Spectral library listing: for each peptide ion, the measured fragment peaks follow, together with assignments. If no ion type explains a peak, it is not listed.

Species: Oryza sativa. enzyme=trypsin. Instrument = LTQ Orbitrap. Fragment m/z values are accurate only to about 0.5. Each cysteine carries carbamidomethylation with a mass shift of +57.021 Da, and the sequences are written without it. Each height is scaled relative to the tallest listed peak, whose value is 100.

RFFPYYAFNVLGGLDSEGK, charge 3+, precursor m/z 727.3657
333.2 ... 5 y3
420.2 ... 8 y4
535.2 ... 12 y5
544.6 ... 3 y11^2
603.7 ... 3 b9^2
653.1 ... 27 b10^2
687.3 ... 5 y7-H2O
705.4 ... 35 y7
710.0 ... 100 b11^2
738.4 ... 10 b12^2
744.3 ... 10 y8-H2O
762.2 ... 74 y8
763.2 ... 14 y8 iso1
766.9 ... 12 b13^2
823.4 ... 33 b14^2
857.4 ... 8 b6-NH3 or y9-H2O
875.3 ... 30 y9
876.4 ... 9 y9 iso1
880.9 ... 24 b15^2
924.7 ... 29 b16^2
945.4 ... 6 b7
974.6 ... 5 y10
988.6 ... 25 b17^2
1017.8 ... 8 b18^2
1092.6 ... 4 b8
1305.5 ... 4 b10
P(correct): 99%